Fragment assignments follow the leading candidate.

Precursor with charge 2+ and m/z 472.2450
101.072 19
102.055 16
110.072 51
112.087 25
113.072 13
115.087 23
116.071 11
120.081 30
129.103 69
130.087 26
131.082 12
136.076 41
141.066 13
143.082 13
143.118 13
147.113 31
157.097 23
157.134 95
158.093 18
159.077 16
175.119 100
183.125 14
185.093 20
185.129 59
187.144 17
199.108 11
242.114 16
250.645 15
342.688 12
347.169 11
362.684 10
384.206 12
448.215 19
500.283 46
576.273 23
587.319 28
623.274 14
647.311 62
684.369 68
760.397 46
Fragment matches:
  175.119 y1
  500.283 y4
  250.645 y4(2+)
  587.319 y5
  684.369 y6
  342.688 y6(2+)
  159.077 b2
  158.093 y1-17
  384.206 y7-18(2+)
  141.066 b2-18
  242.114 b3-18
  131.082 a2
  112.087 immonium R-17
Potential peptides:
  ASTPSPLDR - high
Formula: C39H66N12O15 | Calculated mass: 942.4771 Da | Error: -1.7 ppm | Matched intensity: 33% | Backbone bonds with an ion: 5 of 8 | Source protein: Phenylacetic acid degradation operon negative regulatory protein PaaX (paaX, A0ABR4RAY8) | Measured neutral mass: 942.475 Da | Order taken from the database: A1-S2, P6-D8
Apparently also in the isolation window: ALLAQTGDR/2 at m/z 472.76, with b2 185.129, y3 347.169, y4 448.215, y5 576.273, y6 647.311, y7 760.397

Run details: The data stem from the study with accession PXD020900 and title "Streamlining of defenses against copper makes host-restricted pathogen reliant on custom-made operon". This sample is of Bordetella bronchiseptica origin. Recorded for this sample: material: cells; medium: Stainer-Scholte medium. The digesting enzyme was trypsin. Instrument used: Q Exactive.